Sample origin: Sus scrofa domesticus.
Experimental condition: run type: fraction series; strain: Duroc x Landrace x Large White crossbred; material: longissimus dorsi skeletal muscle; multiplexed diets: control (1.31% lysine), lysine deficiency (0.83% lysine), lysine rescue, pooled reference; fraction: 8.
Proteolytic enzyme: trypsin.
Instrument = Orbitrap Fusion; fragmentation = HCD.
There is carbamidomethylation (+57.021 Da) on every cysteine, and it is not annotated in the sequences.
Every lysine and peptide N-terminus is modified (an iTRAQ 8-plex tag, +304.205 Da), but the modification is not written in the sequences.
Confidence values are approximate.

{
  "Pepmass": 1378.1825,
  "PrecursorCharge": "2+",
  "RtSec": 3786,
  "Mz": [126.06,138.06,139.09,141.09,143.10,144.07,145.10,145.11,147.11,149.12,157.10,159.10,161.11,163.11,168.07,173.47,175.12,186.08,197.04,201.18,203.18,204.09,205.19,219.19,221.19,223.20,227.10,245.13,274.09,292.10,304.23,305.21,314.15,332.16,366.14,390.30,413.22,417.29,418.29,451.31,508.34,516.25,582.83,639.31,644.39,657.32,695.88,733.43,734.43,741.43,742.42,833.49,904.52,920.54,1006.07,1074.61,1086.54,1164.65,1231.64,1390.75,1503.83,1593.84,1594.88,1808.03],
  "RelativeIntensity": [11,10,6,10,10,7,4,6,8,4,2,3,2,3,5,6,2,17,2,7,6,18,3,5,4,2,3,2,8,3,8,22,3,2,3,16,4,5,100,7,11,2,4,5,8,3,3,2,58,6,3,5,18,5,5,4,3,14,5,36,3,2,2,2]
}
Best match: IPEPFS(O-HexNAc1Hex1NeuAc2)VPEGK, 90%
Formula: C106[13C]14H191N21[15N]2O49
Precursor error: -2.4 ppm
Share of listed intensity explained: 69%
Source protein: NAD(P)(+)--arginine ADP-ribosyltransferase (ART3, A0A4X1SYL8)
Residues: 317-327
Protein's organism: Sus scrofa
Stretches of unproven order: P2-E3, P8-E9
Peak assignments:
mz,ion
138.06,HexNAc fragment oxonium
144.07,HexNAc fragment oxonium
168.07,HexNAc-2H2O oxonium
186.08,HexNAc-H2O oxonium
204.09,HexNAc oxonium
227.10,internal PE
245.13,internal PF
274.09,NeuAc-H2O oxonium
292.10,NeuAc oxonium
366.14,HexHexNAc oxonium
390.30,a1
418.29,b1
451.31,y1
508.34,y2
582.83,y8^2
644.39,b3
657.32,internal PEPFSV
695.88,y10^2
734.43,y4
741.43,b4
833.49,y5
904.52,Y0^2
920.54,y6
1006.07,Y1^2
1074.61,b7
1164.65,y8
1390.75,y10
1808.03,Y0